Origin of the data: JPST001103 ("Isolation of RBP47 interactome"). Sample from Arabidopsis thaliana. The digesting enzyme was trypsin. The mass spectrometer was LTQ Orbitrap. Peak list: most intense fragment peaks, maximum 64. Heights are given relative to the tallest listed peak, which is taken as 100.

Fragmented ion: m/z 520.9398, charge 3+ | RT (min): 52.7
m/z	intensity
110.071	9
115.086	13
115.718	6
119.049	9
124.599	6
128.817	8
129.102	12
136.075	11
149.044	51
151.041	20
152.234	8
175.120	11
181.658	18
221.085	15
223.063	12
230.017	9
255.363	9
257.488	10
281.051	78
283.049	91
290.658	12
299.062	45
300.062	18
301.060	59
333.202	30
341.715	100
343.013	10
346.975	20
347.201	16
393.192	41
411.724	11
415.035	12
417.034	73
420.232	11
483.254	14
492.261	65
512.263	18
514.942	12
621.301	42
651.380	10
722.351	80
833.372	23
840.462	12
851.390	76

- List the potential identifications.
  KKENPLETEVMSR
Confidence: 0.99
Alternative assignments: n/a

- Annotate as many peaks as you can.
  y1	175.120
y3	393.192
y4	492.261
y5	621.301
y6	722.351
y7	851.390
b2 2+	129.102
b7 2+	420.232
y7-H2O	833.372
b4-NH3	483.254
b5-NH3 2+	290.658
b6-NH3 2+	347.201
b7-NH3 2+	411.724
prec-H2O 3+	514.942

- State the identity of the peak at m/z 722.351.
  The peak at m/z 722.351 is the ion y6, which here means the last 6 residues (TEVMSR), charge 1+.

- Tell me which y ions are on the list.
  y1, y3, y4, y5, y6 and y7.

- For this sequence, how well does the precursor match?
  The error is -0.1 ppm relative to the theoretical m/z of 520.9399.

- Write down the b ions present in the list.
  b2 and b7.